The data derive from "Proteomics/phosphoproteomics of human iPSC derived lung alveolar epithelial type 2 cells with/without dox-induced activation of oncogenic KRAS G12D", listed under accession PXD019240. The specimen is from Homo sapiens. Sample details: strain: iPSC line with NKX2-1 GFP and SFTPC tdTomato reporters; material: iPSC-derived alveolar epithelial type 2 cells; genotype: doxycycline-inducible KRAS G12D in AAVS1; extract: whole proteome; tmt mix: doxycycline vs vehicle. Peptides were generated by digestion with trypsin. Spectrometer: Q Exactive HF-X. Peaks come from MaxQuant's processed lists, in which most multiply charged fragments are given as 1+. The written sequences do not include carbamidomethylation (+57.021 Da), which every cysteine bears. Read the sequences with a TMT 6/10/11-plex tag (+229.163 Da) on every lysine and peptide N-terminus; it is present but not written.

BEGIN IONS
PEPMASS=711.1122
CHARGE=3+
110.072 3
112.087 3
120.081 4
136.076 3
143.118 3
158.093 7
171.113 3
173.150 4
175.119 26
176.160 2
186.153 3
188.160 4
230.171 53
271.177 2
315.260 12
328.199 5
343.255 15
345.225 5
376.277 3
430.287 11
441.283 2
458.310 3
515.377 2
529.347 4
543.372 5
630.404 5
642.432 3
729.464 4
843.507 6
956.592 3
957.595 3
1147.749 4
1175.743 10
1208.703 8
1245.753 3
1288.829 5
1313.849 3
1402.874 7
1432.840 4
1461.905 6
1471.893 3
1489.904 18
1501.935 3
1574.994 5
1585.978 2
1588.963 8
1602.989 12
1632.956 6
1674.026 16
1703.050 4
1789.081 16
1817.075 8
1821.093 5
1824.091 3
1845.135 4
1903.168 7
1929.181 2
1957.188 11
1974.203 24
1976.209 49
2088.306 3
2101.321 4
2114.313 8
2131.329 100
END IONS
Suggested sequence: LSLSTSKLNSLAIGLR
Probability: 99%
Modified residues: only the fixed ones; Explained intensity: 67%; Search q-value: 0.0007; Precursor neutral mass: 2130.315 Da; Stretches of unproven order: T5-S6, G14-L15
Peak identities: 112.087 (imm(R-NH3)), 158.093 (y1-NH3), 175.119 (y1), 230.171 (tag ion), 271.177 (y2-NH3), 315.260 (a1), 328.199 (y3-NH3), 343.255 (b1), 345.225 (y3), 430.287 (b2), 441.283 (y4-NH3), 458.310 (y4), 515.377 (a3), 529.347 (y5), 543.372 (b3), 630.404 (b4), 642.432 (y6), 729.464 (y7), 843.507 (y8), 956.592 (y9), 1147.749 (a7), 1175.743 (b7), 1288.829 (b8), 1313.849 (y10), 1402.874 (b9), 1461.905 (a10), 1471.893 (b10-H2O), 1489.904 (b10), 1501.935 (y12), 1574.994 (a11), 1588.963 (y13), 1602.989 (b11), 1674.026 (b12), 1789.081 (y15), 2131.329 (parent)